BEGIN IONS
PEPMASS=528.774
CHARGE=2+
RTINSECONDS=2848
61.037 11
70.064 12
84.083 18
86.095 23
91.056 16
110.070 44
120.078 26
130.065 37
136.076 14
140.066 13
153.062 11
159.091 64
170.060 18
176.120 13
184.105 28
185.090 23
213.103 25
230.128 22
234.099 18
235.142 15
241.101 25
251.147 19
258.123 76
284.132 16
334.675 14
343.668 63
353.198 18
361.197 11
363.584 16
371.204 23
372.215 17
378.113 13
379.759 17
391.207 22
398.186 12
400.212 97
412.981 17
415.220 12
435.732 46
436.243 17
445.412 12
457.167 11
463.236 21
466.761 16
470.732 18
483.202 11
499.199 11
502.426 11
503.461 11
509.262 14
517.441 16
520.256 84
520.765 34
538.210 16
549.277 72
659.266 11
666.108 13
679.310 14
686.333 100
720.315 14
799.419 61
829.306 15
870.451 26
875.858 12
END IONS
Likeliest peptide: WAIHSTWR (confidence 98%)
Modified residues: none; Molecular formula: C50H69N15O11; Theoretical neutral mass: 1055.5301 Da; Explained intensity: 54%; Bond coverage: 5 of 7; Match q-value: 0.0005; Protein's organism: Haloferax mediterranei; Stretches of unproven order: S5-T6, W7-R8
Marked peaks:
86.095 L/I immonium
110.070 H immonium
159.091 W immonium
230.128 a2
251.147 IH internal
258.123 b2
343.668 y5^2
353.198 b3-18
361.197 y2
371.204 b3
391.207 y6-18^2
400.212 y6^2
435.732 y7^2
520.256 p-17^2
549.277 y4
686.333 y5
799.419 y6
870.451 y7

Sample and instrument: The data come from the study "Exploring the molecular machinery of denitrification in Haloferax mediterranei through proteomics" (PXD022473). Sample source (organism): Haloferax mediterranei ATCC 33500. Conditions of this sample: strain: R-4 (ATCC 33500); material: membrane fraction (detergent micelles); genotype: wild type; treatment: anaerobic with 50 mM nitrate (denitrifying); time: 6 days anaerobic incubation; medium: 20% salt water with 0.5% yeast extract; extract: Triton X-100 solubilised membrane proteins; method: reversed-phase peptide LC, positive ESI QTOF, Auto MS/MS. Cleavage enzyme: trypsin. The method of fragmentation was CID.